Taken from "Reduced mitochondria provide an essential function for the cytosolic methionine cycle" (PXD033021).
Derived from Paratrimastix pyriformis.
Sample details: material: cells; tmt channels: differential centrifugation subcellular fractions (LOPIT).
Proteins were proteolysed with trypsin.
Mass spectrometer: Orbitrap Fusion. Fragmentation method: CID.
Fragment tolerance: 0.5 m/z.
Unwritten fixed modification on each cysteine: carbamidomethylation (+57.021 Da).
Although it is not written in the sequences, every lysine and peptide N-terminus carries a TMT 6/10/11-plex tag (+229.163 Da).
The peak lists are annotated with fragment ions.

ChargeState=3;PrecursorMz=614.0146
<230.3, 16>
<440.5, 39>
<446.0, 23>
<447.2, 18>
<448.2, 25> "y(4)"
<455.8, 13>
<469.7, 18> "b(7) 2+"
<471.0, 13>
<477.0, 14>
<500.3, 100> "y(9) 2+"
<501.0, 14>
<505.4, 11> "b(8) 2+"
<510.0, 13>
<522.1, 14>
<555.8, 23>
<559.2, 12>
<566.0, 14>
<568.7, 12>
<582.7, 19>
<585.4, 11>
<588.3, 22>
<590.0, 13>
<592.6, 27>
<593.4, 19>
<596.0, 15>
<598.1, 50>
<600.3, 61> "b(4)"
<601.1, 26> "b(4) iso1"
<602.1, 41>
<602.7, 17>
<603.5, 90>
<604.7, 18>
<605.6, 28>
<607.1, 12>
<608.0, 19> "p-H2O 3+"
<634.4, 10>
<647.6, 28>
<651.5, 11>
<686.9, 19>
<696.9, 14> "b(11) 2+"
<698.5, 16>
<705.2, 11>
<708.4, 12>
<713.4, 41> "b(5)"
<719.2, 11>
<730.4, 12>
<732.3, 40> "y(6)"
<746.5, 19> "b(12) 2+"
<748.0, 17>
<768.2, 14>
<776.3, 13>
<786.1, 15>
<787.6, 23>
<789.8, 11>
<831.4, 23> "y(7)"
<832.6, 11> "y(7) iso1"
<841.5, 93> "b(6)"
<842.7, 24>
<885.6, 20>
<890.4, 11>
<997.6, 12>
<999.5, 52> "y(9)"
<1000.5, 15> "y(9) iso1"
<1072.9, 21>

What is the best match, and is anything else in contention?
IAGELQPAVFHVSSR (confidence 99%)

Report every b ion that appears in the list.
b4, b5, b6, b7, b8, b11 and b12.

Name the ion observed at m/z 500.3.
The peak at m/z 500.3 is y(9) 2+: the last 9 residues (PAVFHVSSR), charge 2+.